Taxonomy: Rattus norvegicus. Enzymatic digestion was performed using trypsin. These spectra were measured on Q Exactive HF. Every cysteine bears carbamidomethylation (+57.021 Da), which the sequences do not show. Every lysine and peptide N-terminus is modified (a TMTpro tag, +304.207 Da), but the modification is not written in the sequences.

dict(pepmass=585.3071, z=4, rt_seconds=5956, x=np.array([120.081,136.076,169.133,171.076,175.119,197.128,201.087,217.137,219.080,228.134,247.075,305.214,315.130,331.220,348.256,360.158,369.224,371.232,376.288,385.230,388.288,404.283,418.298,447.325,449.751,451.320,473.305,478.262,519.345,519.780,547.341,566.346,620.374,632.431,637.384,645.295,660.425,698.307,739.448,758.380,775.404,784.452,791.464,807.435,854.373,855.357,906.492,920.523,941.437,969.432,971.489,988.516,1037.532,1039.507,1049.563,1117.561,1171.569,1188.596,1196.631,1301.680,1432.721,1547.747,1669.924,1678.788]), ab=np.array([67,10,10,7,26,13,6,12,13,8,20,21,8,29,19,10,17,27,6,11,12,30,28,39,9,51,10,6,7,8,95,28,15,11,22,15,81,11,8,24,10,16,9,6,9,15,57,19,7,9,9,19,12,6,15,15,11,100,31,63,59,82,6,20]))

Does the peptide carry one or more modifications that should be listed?
No.

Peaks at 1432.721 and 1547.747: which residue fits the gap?
The separation is 115.026, consistent with aspartate (D) at residue mass 115.027.

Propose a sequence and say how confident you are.
LELMDMIAENVLSEDRR
Confidence: confident

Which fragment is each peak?
y1 (175.12), internal AE (201.09), internal MD-CO (219.08), internal MD (247.08), intact tag (305.21), internal AEN (315.13), y2 (331.22), internal LMD (360.16), b1 (418.30), a2 (519.35), b2 (547.34), a3 (632.43), y5-NH3 (645.30), b3 (660.43), y6-NH3 (758.38), y6 (775.40), b4 (791.46), b5 (906.49), y8-NH3 (971.49), y8 (988.52), b6 (1037.53), y9 (1117.56), y10-NH3 (1171.57), y10 (1188.60), y11 (1301.68), y12 (1432.72), y13 (1547.75), y14 (1678.79)

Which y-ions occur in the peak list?
y1, y2, y6, y8, y9, y10, y11, y12, y13 and y14.

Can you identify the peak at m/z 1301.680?
Assignment for m/z 1301.680: y11, i.e. the last 11 residues (IAENVLSEDRR), charge 1+.